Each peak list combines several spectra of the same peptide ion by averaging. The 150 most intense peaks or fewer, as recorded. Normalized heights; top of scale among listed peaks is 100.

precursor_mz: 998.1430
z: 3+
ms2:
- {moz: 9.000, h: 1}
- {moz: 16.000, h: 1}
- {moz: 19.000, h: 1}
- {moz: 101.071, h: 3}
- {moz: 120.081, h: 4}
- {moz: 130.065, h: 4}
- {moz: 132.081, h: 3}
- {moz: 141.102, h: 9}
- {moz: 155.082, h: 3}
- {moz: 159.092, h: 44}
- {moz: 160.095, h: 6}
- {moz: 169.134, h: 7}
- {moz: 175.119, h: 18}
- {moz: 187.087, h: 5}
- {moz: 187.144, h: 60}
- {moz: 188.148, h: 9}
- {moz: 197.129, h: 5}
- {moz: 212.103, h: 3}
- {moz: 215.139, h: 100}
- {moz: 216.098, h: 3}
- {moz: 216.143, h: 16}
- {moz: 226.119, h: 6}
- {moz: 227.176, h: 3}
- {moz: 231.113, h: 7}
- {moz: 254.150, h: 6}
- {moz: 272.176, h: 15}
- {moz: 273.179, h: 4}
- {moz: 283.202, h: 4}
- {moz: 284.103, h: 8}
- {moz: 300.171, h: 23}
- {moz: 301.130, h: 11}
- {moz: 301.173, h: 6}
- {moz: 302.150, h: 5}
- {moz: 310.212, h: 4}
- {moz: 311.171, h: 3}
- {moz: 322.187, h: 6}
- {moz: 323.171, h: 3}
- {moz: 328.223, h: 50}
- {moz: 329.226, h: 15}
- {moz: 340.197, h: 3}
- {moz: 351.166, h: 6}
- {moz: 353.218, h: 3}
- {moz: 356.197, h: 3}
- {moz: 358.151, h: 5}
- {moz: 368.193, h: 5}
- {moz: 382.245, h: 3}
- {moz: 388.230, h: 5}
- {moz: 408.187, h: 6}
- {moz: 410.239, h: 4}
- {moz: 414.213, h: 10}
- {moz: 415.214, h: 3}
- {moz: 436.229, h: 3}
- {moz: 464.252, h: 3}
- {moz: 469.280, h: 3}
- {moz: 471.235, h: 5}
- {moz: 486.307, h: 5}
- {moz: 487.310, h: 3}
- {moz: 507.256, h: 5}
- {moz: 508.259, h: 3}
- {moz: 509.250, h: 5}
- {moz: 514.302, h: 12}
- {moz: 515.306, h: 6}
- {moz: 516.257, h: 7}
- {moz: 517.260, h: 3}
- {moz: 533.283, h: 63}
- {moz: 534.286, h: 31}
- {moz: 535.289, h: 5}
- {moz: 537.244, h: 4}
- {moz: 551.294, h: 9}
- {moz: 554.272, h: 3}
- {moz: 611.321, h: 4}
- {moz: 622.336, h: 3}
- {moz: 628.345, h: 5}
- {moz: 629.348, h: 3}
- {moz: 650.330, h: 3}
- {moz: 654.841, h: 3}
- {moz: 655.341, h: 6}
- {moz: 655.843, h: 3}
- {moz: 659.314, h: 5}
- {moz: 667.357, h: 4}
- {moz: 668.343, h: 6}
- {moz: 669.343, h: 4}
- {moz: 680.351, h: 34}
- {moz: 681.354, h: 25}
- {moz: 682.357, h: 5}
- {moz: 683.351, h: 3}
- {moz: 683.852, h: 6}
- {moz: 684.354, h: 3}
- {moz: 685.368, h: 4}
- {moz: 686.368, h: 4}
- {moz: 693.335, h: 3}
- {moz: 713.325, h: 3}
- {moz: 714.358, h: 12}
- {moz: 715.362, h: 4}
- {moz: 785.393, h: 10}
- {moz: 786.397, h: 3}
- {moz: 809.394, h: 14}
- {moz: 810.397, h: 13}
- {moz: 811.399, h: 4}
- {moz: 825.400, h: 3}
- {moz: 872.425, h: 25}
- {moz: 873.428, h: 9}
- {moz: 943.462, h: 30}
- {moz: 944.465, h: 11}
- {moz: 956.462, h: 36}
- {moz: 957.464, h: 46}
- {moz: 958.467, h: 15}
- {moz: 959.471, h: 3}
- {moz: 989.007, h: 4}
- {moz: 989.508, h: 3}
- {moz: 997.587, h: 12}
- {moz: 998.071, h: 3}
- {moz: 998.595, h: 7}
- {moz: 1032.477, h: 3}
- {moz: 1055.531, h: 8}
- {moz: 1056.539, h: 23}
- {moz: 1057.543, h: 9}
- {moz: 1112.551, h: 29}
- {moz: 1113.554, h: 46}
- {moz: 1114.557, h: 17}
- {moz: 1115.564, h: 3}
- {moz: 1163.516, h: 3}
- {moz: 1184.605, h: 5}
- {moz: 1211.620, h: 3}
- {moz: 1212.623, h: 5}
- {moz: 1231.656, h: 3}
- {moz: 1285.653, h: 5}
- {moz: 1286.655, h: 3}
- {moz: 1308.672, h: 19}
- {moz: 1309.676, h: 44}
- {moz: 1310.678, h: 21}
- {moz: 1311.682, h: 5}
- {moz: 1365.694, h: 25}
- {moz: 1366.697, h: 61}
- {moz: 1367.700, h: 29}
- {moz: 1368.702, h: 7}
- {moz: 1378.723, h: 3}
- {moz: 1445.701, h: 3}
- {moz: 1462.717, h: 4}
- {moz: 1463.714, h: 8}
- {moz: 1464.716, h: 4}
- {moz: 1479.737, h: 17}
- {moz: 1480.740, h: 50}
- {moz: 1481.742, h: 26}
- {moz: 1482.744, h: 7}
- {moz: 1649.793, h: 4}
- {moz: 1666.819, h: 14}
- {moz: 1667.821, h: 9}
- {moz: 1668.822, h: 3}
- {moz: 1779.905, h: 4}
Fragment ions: y1 at 175.119, y3 at 388.230, y4 at 551.294, y5 at 714.358, y6 at 785.393, y7 at 872.425, y8 at 943.462, y9 at 1056.539, y10 at 1184.605, y11 at 1285.653, b6 at 659.314, b9 at 1032.477, b10 at 1163.516, y4-H2O at 533.283, b2-H2O at 231.113, b3-H2O at 302.150, imm Q at 101.071, imm F at 120.081, y4-H2O 13C at 534.286, y4-H2O 13C2 at 535.289, y5 13C at 715.362, y6 13C at 786.397, y7 13C at 873.428, y8 13C at 944.465, y9 13C at 1057.543, y11 13C at 1286.655
Hits: {"FTAPQNPFEMLTNSETQLASAYYNVR": "fairly confident, 90%"}
Modified residues: none; Protein: Protein YdeP (ydeP, P77561); Location: 254-279

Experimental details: The specimen is from Escherichia coli. Acquired with HCD fragmentation.